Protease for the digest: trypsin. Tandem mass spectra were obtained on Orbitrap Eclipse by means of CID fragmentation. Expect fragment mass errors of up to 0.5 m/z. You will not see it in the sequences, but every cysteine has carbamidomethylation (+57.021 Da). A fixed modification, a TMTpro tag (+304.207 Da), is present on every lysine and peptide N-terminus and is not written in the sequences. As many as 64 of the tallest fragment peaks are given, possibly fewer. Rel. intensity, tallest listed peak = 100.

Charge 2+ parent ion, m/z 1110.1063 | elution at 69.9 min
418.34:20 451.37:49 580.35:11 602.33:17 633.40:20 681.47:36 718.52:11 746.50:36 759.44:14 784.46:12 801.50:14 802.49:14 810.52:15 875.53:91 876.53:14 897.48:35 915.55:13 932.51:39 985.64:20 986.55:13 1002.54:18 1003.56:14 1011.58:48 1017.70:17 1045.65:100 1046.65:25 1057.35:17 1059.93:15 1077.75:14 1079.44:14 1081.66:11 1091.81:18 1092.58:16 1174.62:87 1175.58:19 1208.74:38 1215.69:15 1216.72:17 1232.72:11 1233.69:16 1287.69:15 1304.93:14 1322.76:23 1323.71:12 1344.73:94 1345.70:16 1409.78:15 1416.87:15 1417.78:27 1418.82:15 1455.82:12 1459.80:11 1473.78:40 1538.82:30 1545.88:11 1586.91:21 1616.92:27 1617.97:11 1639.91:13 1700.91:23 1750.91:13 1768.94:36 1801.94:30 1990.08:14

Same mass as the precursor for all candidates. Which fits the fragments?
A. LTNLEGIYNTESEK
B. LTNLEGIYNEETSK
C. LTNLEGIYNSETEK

Answer: C
The b and y ions that match come to 21 for A, 19 for B and 25 for C.

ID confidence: confident, 99%
Peaks accounted for: 418.34 b1; 451.37 y1; 580.35 y2; 633.40 b3; 681.47 y3; 718.52 a4; 746.50 b4; 810.52 y4; 875.53 b5; 876.53 b5 M+1; 897.48 y5; 915.55 b6-NH3; 932.51 b6; 1011.58 y6; 1017.70 a7; 1045.65 b7; 1046.65 b7 M+1; 1174.62 y7; 1175.58 y7 M+1; 1208.74 b8; 1287.69 y8; 1322.76 b9; 1323.71 b9 M+1; 1344.73 y9; 1345.70 y9 M+1; 1409.78 b10; 1455.82 y10-H2O; 1473.78 y10; 1538.82 b11; 1586.91 y11; 1639.91 b12; 1700.91 y12; 1750.91 b13-H2O; 1768.94 b13; 1801.94 y13